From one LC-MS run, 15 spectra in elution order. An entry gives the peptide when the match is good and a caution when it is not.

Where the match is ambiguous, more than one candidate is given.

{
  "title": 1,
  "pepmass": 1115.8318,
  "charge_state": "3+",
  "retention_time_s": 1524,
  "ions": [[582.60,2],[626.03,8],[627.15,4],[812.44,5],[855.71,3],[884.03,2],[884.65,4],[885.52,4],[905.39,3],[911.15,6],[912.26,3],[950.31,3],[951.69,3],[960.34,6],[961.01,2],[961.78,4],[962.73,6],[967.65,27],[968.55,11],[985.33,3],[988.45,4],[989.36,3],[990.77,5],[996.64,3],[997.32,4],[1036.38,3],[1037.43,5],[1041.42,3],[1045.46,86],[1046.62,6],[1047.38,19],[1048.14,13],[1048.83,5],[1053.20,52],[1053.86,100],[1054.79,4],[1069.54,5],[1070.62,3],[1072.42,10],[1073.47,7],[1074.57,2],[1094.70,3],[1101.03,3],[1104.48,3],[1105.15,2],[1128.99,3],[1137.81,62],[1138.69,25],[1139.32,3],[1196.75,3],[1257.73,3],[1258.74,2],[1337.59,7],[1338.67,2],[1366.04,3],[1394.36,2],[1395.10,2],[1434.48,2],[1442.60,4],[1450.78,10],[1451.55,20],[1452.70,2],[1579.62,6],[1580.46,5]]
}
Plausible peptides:
1. GMP[+15.9949]GSP[+15.9949]GGP[+15.9949]GNDGKP[+15.9949]GPP[+15.9949]GSQGESGRP[+15.9949]GPPGP[+15.9949]SGPR	0.20
2. GM[+15.9949]PGSP[+15.9949]GGP[+15.9949]GNDGKP[+15.9949]GPP[+15.9949]GSQGESGRP[+15.9949]GPP[+15.9949]GPSGPR	0.15
3. something else	0.65
The peaks do not settle the modification site.
Peak identities, taking the likeliest candidate: 1045.46 is y22++ | 1137.81 is y24++ | 1053.20 is y34+++ | 967.65 is y31+++ | 1047.38 is y34-H2O+++ | 1450.78 is y31++ | 1072.42 is b12 | 1073.47 is b12 isotope | 988.45 is y21++ | 1394.36 is y30++

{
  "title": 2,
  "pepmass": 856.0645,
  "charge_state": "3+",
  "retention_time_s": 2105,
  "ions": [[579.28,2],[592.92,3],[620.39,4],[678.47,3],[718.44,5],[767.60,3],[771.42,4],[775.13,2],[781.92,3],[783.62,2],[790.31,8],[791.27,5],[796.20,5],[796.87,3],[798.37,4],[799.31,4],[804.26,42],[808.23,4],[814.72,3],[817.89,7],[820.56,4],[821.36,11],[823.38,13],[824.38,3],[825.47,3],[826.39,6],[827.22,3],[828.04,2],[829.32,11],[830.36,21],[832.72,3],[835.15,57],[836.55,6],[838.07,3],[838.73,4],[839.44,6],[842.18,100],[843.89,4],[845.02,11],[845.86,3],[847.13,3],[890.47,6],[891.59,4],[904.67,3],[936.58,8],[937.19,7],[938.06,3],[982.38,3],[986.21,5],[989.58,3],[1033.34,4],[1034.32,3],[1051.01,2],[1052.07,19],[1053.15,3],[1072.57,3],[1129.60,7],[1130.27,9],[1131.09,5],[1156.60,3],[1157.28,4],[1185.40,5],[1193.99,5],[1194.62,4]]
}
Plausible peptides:
1. [+43.0058]-HQGVMVGM[+15.9949]GQKDSYVGDEAQSKR	0.35
2. something else	0.65
Peak identities: 830.36 is b15-NH3++ or b15-H2O++ | 936.58 is y17++ | 790.31 is y22-H2O+++ | 890.47 is y8 | 718.44 is y6 | 891.59 is y8 isotope

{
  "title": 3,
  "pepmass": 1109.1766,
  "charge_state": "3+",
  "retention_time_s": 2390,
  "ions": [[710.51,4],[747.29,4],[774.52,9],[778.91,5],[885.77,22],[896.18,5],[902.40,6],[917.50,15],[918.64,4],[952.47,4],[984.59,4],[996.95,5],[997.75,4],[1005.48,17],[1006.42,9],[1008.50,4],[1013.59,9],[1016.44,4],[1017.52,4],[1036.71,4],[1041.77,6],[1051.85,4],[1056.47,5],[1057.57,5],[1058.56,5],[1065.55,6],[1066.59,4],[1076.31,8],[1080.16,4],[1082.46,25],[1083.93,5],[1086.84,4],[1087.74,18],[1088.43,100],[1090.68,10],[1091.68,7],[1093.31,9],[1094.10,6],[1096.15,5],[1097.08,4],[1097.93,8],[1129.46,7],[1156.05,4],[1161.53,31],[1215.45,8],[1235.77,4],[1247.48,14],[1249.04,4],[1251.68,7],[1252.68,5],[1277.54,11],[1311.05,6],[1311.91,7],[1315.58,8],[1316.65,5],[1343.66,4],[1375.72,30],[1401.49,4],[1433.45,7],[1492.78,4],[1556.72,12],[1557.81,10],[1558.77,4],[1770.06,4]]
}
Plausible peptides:
1. GFSGLDGAKGDAGPAGPKGEPGSP[+15.9949]GENGAP[+15.9949]GQM[+15.9949]GPR	0.15
2. GFSGLDGAKGDAGPAGPKGEPGSP[+15.9949]GENGAP[+15.9949]GQMGP[+15.9949]R	0.10
3. something else	0.75
The peaks do not settle the modification site.
Peak identities, taking the likeliest candidate: 1088.43 is y23-H2O++ or y23-NH3++ | 1082.46 is b25-H2O++ or b25-NH3++ | 885.77 is b20++ | 1005.48 is b11 | 917.50 is y30+++ | 1247.48 is y27++ | 1556.72 is y16 | 1557.81 is y16 isotope | 774.52 is y25+++ or y7 | 1006.42 is b11 isotope | 1315.58 is y13 | 902.40 is y9 | 1311.05 is y28++ | 778.91 is y16++ | 1316.65 is y13 isotope | 984.59 is y20++ | 1016.44 is y10

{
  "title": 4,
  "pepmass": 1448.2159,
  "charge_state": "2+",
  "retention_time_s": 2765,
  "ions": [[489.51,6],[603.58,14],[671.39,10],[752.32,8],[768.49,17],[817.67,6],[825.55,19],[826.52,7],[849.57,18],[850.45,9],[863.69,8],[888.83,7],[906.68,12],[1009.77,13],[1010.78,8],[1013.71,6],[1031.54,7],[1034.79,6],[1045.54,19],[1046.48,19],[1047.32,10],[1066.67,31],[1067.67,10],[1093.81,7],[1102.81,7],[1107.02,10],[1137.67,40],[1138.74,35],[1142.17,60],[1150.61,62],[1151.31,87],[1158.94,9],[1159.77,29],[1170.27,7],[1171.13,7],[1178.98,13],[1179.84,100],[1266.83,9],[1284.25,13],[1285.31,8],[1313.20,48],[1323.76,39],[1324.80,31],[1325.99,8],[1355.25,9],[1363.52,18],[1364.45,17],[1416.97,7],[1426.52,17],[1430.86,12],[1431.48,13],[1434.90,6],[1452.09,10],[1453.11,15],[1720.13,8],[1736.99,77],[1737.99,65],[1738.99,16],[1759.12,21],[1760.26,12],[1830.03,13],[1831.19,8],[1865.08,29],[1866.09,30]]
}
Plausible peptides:
1. GLTGPIGPP[+15.9949]GPAGAP[+15.9949]GDKGEAGPSGPP[+15.9949]GPTGAR	0.60
2. GLTGPIGP[+15.9949]PGPAGAP[+15.9949]GDKGEAGPSGPP[+15.9949]GPTGAR	0.05
3. something else	0.35
The peaks do not settle the modification site.
Peak identities, taking the likeliest candidate: 1736.99 is y19 | 1737.99 is y19 isotope | 1150.61 is y26++ | 1137.67 is y13 | 1323.76 is y15 | 1138.74 is y13 isotope | 1324.80 is y15 isotope | 1066.67 is y12 | 1866.09 is y21 isotope | 1865.08 is y21 | 1159.77 is b14 | 1759.12 is b20 | 825.55 is y9 | 1045.54 is y24++ | 1363.52 is y31++ | 768.49 is y8 | 1830.03 is b21 | 1284.25 is y29++ | 1009.77 is y11 | 1760.26 is b20 isotope | 671.39 is y7 | 1067.67 is y12 isotope | 1266.83 is y14 | 1010.78 is y11 isotope | 1831.19 is b21 isotope | 863.69 is b10 | 1416.97 is a17 | 826.52 is y9 isotope | 1031.54 is b12 | 1434.90 is y16-NH3 | 1013.71 is b12-H2O

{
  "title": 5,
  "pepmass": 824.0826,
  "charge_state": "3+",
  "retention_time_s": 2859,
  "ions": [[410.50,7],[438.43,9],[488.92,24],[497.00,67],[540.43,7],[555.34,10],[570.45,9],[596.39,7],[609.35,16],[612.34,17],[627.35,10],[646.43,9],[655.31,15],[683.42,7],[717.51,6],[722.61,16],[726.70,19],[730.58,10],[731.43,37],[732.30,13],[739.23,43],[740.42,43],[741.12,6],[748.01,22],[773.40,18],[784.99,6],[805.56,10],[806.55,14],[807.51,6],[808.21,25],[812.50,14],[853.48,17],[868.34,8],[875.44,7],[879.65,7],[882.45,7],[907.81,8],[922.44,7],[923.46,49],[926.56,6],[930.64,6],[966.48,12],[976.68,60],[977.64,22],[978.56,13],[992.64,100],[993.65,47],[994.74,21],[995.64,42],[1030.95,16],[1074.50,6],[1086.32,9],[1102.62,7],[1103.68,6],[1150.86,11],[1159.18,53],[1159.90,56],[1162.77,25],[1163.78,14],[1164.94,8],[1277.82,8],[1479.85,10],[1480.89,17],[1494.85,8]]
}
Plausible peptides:
1. GPP[+15.9949]GSAGSP[+15.9949]GKDGLNGLP[+15.9949]GPIGPP[+15.9949]GPR	0.15
2. GPP[+15.9949]GSAGSP[+15.9949]GKDGLNGLPGPIGP[+15.9949]P[+15.9949]GPR	0.05
3. GPP[+15.9949]GSAGSP[+15.9949]GKDGLNGLPGPIGPP[+15.9949]GP[+15.9949]R	0.05
4. something else	0.75
The peaks do not settle the modification site.
Peak identities, taking the likeliest candidate: 976.68 is y10 | 740.42 is b9 | 488.92 is y10++ | 748.01 is b17++ | 977.64 is y10 isotope | 773.40 is y16++ | 806.55 is y8 | 966.48 is b22++ or y20++ | 627.35 is b8 | 1494.85 is b17 | 922.44 is y19++ | 596.39 is y6 | 807.51 is y8 isotope

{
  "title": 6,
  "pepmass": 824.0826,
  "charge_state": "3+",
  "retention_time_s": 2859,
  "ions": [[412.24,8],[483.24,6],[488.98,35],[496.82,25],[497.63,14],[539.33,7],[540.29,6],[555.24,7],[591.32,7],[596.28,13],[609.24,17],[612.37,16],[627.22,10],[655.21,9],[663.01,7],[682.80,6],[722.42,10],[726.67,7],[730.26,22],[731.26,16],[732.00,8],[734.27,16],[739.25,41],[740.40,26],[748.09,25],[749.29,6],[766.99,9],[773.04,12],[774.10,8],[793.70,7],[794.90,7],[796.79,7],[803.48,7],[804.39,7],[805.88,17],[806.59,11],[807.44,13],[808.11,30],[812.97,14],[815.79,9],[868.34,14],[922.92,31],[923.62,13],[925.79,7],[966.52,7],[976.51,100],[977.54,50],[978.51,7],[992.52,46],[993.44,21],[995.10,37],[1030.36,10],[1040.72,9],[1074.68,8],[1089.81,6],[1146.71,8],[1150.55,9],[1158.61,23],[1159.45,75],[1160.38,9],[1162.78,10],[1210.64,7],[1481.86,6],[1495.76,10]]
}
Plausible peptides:
1. GPP[+15.9949]GSAGSP[+15.9949]GKDGLNGLP[+15.9949]GPIGPP[+15.9949]GPR	0.60
2. something else	0.40
Peak identities: 976.51 is y10 | 977.54 is y10 isotope | 739.25 is b17-H2O++ or b17-NH3++ | 488.98 is y10++ | 922.92 is y19++ | 748.09 is b17++ | 1158.61 is y25++ | 609.24 is b8-H2O | 596.28 is y6 | 806.59 is y8 | 627.22 is b8 | 1030.36 is y22++ | 722.42 is b9-H2O | 412.24 is b5 | 1146.71 is y12 | 663.01 is b15++ | 539.33 is y5 | 1210.64 is b14 | 1089.81 is y11 | 483.24 is b6

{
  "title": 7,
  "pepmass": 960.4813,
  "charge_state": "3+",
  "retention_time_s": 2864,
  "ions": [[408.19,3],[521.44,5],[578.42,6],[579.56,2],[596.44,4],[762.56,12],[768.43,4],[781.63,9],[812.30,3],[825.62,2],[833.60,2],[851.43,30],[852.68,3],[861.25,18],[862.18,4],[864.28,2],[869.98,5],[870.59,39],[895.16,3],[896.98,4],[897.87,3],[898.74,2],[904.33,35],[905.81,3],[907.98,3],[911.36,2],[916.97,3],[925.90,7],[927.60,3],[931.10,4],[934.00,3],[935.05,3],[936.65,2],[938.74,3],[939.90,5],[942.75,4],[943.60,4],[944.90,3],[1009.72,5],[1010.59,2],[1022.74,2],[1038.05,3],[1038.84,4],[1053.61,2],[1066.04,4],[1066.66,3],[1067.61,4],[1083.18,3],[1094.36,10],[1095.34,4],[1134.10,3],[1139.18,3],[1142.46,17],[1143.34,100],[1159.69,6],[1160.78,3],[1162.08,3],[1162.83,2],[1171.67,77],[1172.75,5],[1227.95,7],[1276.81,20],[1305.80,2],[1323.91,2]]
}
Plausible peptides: unknown

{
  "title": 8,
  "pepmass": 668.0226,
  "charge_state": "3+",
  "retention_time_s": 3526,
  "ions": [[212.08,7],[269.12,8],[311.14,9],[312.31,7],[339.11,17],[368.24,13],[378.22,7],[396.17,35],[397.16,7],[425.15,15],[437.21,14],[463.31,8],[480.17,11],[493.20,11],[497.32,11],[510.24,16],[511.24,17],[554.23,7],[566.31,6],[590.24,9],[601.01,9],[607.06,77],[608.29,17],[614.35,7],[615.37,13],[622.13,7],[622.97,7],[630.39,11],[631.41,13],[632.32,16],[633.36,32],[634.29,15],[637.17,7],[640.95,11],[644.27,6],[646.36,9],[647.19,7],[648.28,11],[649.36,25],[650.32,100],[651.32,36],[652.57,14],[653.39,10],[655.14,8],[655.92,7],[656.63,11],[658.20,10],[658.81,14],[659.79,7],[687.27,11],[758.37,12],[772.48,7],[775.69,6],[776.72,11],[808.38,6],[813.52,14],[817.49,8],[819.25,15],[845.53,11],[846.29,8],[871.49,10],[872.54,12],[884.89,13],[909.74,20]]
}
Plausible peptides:
1. ALKDEEKM[+57.0215]ELQEIQLK	0.25
2. ALKDEEKME[+57.0215]LQEIQLK	0.15
3. ALKDEEK[+57.0215]MELQEIQLK	0.10
4. something else	0.50
The peaks do not settle the modification site.
Peak identities, taking the likeliest candidate: 607.06 is y14+++ | 909.74 is y14++ | 658.81 is y10++ | 758.37 is y6 | 845.53 is y13++ | 630.39 is y5 | 871.49 is y7 | 622.97 is b10++ | 566.31 is b9++

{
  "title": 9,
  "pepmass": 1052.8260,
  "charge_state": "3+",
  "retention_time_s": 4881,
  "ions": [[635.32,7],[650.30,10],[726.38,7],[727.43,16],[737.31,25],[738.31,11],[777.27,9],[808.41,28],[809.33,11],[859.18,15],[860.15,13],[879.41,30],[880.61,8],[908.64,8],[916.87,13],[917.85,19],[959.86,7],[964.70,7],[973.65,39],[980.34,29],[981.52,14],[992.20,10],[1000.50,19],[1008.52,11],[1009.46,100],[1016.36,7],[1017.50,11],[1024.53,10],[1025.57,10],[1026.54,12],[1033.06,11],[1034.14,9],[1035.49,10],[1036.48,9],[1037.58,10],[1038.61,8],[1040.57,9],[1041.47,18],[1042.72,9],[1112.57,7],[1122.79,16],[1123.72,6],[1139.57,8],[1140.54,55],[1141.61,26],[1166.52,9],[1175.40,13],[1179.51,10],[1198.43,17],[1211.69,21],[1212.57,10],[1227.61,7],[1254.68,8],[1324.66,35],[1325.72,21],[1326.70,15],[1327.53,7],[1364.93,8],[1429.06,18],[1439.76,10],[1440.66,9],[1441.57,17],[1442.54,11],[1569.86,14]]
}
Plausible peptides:
1. DIKEKLC[+47.9847]YVALDFENEM[+15.9949]ATAASSSSLEK	0.50
2. something else	0.50
Peak identities: 1009.46 is y19++ | 1140.54 is b9 | 973.65 is y18++ | 1324.66 is b11 | 879.41 is y9 | 980.34 is y10 or b16++ | 808.41 is y8 | 1141.61 is b9 isotope | 737.31 is y7 | 1211.69 is b10 | 1325.72 is b11 isotope | 1041.47 is b8 | 1198.43 is y12 | 1441.57 is y14 or b26++ | 727.43 is b6 | 916.87 is y17++ | 738.31 is y7 isotope | 809.33 is y8 isotope | 650.30 is y6 | 1439.76 is b12 | 1212.57 is b10 isotope | 1440.66 is b12 isotope | 880.61 is y9 isotope | 1139.57 is b19++ | 1112.57 is a9 | 726.38 is b18+++

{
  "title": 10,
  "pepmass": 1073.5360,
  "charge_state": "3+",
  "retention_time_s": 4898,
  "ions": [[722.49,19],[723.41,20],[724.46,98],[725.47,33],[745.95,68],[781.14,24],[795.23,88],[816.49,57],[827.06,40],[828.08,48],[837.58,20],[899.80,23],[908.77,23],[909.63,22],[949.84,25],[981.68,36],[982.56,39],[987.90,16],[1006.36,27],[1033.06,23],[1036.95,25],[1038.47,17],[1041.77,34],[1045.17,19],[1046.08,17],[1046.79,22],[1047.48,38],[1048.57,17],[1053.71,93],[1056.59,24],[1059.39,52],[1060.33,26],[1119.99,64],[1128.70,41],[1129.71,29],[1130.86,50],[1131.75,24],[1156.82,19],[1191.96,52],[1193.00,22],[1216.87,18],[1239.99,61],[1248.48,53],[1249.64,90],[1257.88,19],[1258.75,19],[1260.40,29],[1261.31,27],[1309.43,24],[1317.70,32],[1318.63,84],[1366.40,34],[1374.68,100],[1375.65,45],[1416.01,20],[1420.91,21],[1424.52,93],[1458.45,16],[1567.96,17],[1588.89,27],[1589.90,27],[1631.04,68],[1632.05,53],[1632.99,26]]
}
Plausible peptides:
1. TTGIVLDSGDGVTHNVPIYEGYALPHAIMR and a sodium ion in place of a proton (+21.982 Da), position not fixed by the fragments	0.40
2. something else	0.60
Peak identities: 724.46 is y6 | 1053.71 is y9-H2O | 795.23 is b16++ | 1631.04 is y14 | 1119.99 is y20++ | 1248.48 is b24++ | 1632.05 is y14 isotope | 1191.96 is b23++ | 1128.70 is y10 | 981.68 is b19++ or b10 | 1041.77 is y18++ | 725.47 is y6 isotope | 1317.70 is y24++ | 1129.71 is y10 isotope | 1260.40 is y23++ | 1589.90 is b16 isotope | 1006.36 is y28+++ | 1588.89 is b16 | 949.84 is y26+++ | 908.77 is y8 | 1420.91 is y12 | 837.58 is y7 | 1257.88 is y11 | 1216.87 is y22++ | 1038.47 is b11

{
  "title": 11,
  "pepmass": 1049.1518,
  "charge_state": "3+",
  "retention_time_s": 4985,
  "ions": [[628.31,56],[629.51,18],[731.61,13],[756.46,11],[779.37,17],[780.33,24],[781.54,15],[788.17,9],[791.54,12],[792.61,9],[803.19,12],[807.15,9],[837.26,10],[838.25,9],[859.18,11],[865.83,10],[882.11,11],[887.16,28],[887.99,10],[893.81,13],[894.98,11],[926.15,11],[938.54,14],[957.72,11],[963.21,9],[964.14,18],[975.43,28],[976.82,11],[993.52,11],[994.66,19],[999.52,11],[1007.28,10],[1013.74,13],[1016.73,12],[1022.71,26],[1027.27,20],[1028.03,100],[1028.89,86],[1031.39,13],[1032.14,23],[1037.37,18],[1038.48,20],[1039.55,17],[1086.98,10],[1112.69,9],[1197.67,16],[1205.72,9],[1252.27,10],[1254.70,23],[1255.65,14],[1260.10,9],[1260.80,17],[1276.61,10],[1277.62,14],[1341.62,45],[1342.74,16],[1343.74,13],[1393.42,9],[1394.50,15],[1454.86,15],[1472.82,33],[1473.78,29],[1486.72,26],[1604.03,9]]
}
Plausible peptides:
1. C[+39.9949]DIDIRKDLYANNVMSGGTTM[+15.9949]YPGIADR	0.30
2. C[+39.9949]DIDIRKDLYANNVMSGGTTMYP[+15.9949]GIADR	0.05
3. something else	0.65
The peaks do not settle the modification site.
Peak identities, taking the likeliest candidate: 628.31 is y6 | 1341.62 is y13 | 1472.82 is y14 | 1473.78 is y14 isotope | 1254.70 is y12 | 994.66 is b18-H2O++ | 1342.74 is y13 isotope | 1197.67 is y11 | 938.54 is y8 | 1255.65 is y12 isotope | 791.54 is y7 | 756.46 is b6 | 999.52 is b8 | 1112.69 is b9 | 1393.42 is b25++ | 788.17 is b13++

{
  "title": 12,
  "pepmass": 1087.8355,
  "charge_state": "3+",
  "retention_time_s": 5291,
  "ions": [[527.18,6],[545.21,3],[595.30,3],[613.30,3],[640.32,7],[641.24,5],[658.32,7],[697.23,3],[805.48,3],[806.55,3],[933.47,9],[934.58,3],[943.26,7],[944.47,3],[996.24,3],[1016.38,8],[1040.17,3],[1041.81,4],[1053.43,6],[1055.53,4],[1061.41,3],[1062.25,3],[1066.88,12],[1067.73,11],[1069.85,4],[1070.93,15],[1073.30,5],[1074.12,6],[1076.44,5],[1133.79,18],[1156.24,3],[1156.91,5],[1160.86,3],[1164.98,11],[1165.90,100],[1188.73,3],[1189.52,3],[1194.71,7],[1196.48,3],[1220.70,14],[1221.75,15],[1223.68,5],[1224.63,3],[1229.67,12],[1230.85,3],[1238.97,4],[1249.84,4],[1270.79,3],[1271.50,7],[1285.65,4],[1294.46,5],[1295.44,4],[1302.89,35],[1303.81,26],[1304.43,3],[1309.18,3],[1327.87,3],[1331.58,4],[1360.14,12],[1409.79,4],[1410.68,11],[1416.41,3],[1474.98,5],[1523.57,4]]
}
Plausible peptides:
1. [+57.0215]-C[+57.0215]PETLFQPSFIGM[+15.9949]ESAGIHETTYNSIMK	0.35
2. something else	0.65
Peak identities: 1302.89 is y23++ | 1164.98 is y21++ | 933.47 is b7 | 658.32 is b5 | 640.32 is b5-H2O | 527.18 is b4-H2O | 1223.68 is y10 | 1073.30 is y19++ | 1409.79 is y25++ | 805.48 is b6 | 934.58 is b7 isotope | 545.21 is b4 | 1224.63 is y10 isotope

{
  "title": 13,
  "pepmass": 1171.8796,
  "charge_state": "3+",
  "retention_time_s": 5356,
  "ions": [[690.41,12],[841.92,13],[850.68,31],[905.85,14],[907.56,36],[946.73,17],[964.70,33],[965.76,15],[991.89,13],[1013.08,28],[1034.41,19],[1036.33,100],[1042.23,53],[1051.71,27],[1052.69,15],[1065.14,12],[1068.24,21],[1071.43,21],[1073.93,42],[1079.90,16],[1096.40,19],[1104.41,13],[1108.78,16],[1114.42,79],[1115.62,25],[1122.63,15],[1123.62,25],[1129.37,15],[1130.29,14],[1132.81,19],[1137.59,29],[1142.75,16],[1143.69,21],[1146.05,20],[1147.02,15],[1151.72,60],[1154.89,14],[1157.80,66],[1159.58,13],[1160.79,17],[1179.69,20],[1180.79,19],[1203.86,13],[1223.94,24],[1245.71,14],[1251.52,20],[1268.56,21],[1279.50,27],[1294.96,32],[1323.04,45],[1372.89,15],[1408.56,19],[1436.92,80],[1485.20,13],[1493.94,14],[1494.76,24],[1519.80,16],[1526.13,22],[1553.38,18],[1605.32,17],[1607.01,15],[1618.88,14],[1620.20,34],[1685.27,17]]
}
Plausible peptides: unknown

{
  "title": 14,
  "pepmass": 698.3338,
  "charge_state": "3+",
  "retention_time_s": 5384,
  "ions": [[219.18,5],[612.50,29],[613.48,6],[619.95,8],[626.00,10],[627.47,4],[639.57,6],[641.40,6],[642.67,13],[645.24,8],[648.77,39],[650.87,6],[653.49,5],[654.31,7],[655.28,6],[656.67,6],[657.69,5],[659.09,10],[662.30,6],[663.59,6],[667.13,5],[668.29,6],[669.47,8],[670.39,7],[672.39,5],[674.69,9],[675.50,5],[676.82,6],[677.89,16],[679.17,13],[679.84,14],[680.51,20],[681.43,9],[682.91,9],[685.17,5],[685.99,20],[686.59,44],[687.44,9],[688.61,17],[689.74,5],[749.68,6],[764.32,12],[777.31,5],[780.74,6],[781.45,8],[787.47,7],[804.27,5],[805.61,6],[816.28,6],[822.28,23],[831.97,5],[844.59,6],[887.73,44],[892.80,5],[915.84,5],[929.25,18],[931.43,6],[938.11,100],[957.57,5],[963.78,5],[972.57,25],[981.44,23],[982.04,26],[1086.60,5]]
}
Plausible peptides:
1. [+43.0058]-YKAISEELDHALNDMTSI	0.65
2. YK[+43.0058]AISEELDHALNDMTSI	0.15
3. something else	0.20
The peaks do not settle the modification site.
Peak identities, taking the likeliest candidate: 938.11 is b16++ | 887.73 is b15++ | 648.77 is b17-H2O+++ | 972.57 is b17-H2O++ | 981.44 is b17++ | 822.28 is b14++ | 679.84 is y12++ | 764.32 is b13++ | 626.00 is b16+++ | 650.87 is b11++ | 844.59 is y15++ | 662.30 is y6-H2O | 219.18 is y2

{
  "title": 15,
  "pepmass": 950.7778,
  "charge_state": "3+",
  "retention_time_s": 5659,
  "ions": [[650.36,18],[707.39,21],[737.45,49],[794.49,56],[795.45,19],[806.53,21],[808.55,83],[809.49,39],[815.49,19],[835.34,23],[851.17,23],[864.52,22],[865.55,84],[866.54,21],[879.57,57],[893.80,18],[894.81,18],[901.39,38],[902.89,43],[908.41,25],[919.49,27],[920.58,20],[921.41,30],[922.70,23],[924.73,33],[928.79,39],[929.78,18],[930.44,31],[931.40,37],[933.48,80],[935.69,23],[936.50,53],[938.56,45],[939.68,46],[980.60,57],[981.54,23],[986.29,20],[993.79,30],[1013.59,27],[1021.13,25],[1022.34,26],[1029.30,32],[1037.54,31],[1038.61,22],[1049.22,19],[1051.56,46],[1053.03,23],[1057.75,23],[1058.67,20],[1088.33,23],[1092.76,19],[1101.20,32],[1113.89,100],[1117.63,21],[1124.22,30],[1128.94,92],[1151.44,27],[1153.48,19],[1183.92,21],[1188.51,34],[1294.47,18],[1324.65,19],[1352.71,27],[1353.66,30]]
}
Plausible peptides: no peptide assigned

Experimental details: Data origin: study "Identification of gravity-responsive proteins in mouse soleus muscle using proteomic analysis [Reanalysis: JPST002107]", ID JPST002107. This one is from Mus musculus. The proteins were cleaved with trypsin. Acquired on LTQ Orbitrap Elite. Fragments were measured at unit resolution, so match them within 0.5 m/z.